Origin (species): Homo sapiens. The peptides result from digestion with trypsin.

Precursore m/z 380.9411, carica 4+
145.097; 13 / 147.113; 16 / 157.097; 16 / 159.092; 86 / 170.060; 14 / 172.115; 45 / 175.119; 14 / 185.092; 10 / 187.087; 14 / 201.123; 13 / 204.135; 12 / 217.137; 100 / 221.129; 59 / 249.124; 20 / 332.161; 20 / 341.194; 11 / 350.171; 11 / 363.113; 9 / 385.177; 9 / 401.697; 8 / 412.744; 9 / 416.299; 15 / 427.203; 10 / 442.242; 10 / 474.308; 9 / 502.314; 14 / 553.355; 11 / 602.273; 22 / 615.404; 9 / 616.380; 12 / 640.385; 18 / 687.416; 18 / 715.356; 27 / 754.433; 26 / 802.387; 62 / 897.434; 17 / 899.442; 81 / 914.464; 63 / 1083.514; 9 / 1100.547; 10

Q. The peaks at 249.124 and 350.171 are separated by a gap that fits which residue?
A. Observed difference: 101.047. Matching residue: threonine (T). Residue mass: 101.048.

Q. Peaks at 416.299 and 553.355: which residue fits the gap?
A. Gap: 137.056 | Match: histidine (H) | Residue mass: 137.059

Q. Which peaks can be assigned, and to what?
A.
ion	m/z
y1	147.113
imm. W	159.092
a2	221.129
b2	249.124
b3-H2O	332.161
b3	350.171
y3	416.299
y4	553.355
y5	640.385
y6	754.433
y7-NH3	897.434
y7	914.464
y8-NH3	1083.514
y8	1100.547

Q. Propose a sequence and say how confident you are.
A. TFTAWC[+57.0215]NSHLRK
Certainty: 0.99
Close rivals: -
Looks chimeric with: MIPSLC[+57.0215]THGK/3 at m/z 381.86, with y2 204.135, y3 341.194, y4 442.242, y5 602.273, y6 715.356, y7 802.387, y8 899.442